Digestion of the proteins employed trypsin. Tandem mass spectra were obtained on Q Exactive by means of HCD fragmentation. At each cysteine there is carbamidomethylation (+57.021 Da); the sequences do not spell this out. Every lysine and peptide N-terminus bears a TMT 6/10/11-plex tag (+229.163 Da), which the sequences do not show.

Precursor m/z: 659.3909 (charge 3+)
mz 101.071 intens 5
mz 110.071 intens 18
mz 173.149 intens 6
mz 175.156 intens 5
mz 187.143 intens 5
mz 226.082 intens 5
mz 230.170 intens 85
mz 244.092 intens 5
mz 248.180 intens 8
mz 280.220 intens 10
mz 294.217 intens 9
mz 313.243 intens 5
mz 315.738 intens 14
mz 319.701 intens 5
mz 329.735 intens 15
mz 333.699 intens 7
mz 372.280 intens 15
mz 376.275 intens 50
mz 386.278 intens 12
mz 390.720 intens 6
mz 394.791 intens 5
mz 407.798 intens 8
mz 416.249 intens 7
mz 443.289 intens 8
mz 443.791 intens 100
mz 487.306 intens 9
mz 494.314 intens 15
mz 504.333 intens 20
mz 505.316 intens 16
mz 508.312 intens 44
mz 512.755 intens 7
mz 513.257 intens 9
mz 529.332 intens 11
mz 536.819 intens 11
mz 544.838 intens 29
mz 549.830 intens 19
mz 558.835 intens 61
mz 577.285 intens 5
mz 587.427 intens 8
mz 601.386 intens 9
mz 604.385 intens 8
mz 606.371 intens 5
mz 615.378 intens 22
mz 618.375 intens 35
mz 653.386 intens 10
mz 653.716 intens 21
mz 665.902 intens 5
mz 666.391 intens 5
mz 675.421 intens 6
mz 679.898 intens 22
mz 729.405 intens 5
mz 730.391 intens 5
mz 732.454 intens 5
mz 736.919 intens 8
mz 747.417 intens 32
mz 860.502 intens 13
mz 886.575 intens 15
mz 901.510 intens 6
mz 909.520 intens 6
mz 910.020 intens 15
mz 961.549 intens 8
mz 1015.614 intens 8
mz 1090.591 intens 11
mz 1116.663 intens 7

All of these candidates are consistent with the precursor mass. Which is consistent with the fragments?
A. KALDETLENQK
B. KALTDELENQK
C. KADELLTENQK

KALDETLENQK, choice A. Totals of matched b and y ions: 20 for A, 15 for B and 13 for C.

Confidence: 0.99
Peak assignments: 101.071 = immonium Q, 226.082 = int. EN-18, 230.170 = cleaved tag, 244.092 = int. EN, 294.217 = b1(2+), 329.735 = b2(2+), 376.275 = y1, 386.278 = b3(2+), 443.791 = b4(2+), 487.306 = y2-17, 504.333 = y2, 508.312 = b5(2+), 549.830 = b6-18(2+), 558.835 = b6(2+), 587.427 = b1, 606.371 = b7-18(2+), 615.378 = b7(2+), 618.375 = y3, 653.386 = precursor-18(3+), 653.716 = precursor-17(3+), 679.898 = b8(2+), 729.405 = y4-18, 730.391 = y4-17, 736.919 = b9(2+), 747.417 = y4, 860.502 = y5, 886.575 = b4, 961.549 = y6, 1015.614 = b5, 1090.591 = y7, 1116.663 = b6